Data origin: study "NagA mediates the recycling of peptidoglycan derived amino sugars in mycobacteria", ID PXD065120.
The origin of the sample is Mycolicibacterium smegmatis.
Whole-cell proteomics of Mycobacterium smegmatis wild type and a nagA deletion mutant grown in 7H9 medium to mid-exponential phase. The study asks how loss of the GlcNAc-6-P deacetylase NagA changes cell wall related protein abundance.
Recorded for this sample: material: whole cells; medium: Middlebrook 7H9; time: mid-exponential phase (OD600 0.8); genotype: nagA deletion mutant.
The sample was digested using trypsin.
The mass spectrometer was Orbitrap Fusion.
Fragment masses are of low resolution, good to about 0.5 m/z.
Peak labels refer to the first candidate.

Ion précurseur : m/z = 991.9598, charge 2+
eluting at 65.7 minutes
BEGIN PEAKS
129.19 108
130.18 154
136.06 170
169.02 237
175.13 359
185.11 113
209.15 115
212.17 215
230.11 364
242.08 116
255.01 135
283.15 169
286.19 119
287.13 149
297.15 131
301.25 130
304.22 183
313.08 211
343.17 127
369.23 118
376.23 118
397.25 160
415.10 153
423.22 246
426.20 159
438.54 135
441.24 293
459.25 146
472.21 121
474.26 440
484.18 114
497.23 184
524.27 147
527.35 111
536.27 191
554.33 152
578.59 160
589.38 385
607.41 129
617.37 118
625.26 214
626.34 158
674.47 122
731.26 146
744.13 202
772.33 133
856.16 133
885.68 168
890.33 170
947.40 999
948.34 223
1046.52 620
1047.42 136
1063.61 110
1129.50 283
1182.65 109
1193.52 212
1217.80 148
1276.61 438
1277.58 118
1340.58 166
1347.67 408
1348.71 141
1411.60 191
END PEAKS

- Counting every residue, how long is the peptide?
  Length: 20 residues.

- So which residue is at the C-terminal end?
  The residue is arginine (R).

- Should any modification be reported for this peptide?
  Affirmative: oxidation on M10.

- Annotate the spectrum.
  175.13 → y(1)+
304.22 → y(2)+
474.26 → y(4)+
589.38 → y(5)+
890.33 → y(8)+
947.40 → y(9)+
1046.52 → y(10)+
1193.52 → y(11)+
1340.58 → y(12)+
1411.60 → y(13)+
129.19 → b(2)+
230.11 → b(3)+
301.25 → b(4)+
459.25 → b(6)+
286.19 → y(2)-H2O+
287.13 → y(2)-NH3+
212.17 → b(3)-H2O+
283.15 → b(4)-H2O+
441.24 → b(6)-H2O+
554.33 → b(7)-H2O+
625.26 → b(8)-H2O+
772.33 → b(9)-H2O+
948.34 → y(9)+ isotope
1047.42 → y(10)+ isotope

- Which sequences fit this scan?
  GATAGTLAFM[Oxidation]VGGEDDAVER - 0.99